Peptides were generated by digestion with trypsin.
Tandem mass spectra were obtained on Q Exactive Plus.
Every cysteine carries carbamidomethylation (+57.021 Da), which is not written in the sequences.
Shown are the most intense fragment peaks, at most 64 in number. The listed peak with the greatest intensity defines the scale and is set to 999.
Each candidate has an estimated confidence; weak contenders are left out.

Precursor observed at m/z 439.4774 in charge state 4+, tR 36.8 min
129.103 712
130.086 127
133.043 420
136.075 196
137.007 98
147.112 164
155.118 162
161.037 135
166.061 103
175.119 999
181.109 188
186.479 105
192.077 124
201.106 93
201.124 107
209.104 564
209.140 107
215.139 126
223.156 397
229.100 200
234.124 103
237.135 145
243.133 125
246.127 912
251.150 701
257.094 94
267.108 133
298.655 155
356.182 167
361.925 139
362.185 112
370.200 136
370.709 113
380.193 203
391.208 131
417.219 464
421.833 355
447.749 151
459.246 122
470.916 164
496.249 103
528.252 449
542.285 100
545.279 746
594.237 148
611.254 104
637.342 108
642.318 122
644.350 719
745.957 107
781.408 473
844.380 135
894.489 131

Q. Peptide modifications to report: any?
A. None.

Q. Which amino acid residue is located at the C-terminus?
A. Arginine (R)

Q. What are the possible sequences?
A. CLAHELHLHVQQNR
Reliability: near certain

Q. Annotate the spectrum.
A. a1 133.043 | y1 175.119 | int(AH-CO) 181.109 | int(AH) 209.104 | int(HV-CO) 209.140 | int(EL-CO) 215.139 | int(LH-CO) 223.156 | int(HV) 237.135 | int(EL) 243.133 | a2 246.127 | int(LH) 251.150 | int(HE) 267.108 | int(HEL-H2O) 362.185 | int(HEL) 380.193 | y6^2+ 391.208 | y3 417.219 | y7^2+ 447.749 | y11^3+ 470.916 | y4-NH3 528.252 | y4 545.279 | y10^2+ 637.342 | y5 644.350 | y6 781.408 | y7 894.489

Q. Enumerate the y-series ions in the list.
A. y1, y3, y4, y5, y6, y7, y10 and y11.

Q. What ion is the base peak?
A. m/z: 175.119 | Ion: y1 | Description: the last residue (R), charge 1+

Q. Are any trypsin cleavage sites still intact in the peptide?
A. No.